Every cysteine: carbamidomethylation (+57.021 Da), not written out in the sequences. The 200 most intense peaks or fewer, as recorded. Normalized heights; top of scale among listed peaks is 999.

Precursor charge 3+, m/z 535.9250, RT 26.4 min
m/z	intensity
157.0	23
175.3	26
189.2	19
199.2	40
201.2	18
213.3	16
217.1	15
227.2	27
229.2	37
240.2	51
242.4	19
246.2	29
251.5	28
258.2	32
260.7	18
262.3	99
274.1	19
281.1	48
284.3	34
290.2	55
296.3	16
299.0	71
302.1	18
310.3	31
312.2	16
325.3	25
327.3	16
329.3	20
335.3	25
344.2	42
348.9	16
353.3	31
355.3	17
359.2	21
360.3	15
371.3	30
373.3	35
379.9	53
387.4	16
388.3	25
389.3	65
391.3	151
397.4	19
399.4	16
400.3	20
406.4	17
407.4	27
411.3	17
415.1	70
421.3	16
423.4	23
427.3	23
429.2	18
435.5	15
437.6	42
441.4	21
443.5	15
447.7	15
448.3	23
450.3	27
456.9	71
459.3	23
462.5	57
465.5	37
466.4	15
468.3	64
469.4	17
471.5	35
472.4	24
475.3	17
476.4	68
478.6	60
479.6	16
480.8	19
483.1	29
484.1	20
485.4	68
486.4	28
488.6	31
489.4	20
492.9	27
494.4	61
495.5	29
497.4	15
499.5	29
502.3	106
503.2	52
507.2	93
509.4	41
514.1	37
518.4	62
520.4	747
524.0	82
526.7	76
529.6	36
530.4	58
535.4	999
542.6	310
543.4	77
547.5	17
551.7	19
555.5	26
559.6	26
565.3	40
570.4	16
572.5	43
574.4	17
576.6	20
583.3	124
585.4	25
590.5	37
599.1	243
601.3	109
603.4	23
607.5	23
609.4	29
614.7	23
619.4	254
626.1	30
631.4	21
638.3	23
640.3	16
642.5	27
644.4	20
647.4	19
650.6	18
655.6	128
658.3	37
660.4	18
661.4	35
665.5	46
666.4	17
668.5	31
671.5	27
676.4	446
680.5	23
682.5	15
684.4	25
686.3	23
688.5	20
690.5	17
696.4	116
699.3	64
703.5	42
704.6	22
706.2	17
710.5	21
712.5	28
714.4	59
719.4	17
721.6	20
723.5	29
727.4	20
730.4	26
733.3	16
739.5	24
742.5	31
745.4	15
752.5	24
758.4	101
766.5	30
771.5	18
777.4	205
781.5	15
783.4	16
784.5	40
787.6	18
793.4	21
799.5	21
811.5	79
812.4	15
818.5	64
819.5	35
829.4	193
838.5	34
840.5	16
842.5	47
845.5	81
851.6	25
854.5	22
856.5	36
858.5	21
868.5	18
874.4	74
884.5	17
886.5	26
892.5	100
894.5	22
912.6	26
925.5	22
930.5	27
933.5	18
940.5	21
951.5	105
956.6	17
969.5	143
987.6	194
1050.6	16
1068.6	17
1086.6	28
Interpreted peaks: 262.3 y2 +SR, 391.3 y3 +E, 520.4 y4 +E, 619.4 y5 +V, 676.4 y6 +G, 777.4 y7 +T, 389.3 y7^2+, 892.5 y8 +D, 258.2 b2 +EK, 371.3 b3 +L, 601.3 b5 +DD, 714.4 b6 +L, 829.4 b7 +D, 930.5 b8 +T, 987.6 b9 +G, 1086.6 b10 +V, 502.3 y4-H2O, 874.4 y8-H2O, 468.3 b4-H2O, 583.3 b5-H2O, 696.4 b6-H2O, 456.9 b8-H2O^2+, 969.5 b9-H2O, 485.4 b9-H2O^2+, 469.4 b4-H2O isotope
Peptide candidates: {"EKLDDLDTGVEESR": "99%"}
PTMs: none
Calculated monoisotopic mass: 1604.7530 Da
Precursor error: +0.1 ppm
Matched intensity: 34%
Bonds covered: 10 of 13
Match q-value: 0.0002
Observed mass: 1604.753 Da
Residues whose order the peaks leave open: E1-K2, S13-R14

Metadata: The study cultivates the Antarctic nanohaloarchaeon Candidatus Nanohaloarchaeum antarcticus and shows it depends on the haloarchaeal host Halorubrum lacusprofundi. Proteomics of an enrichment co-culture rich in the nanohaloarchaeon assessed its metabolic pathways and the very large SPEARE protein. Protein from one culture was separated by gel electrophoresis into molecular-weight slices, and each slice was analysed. Recorded for this sample: run type: fraction series; organism: Candidatus Nanohaloarchaeum antarcticus with Halorubrum lacusprofundi (enrichment co-culture); material: cells (whole cell protein extract); extract: SDS-PAGE gel slice, in-gel trypsin digest; fraction: gel slice 95-175 kDa. Proteolysis: trypsin. The mass spectrometer was Orbitrap Fusion Lumos. The fragment scans are low resolution (about ±0.5 m/z).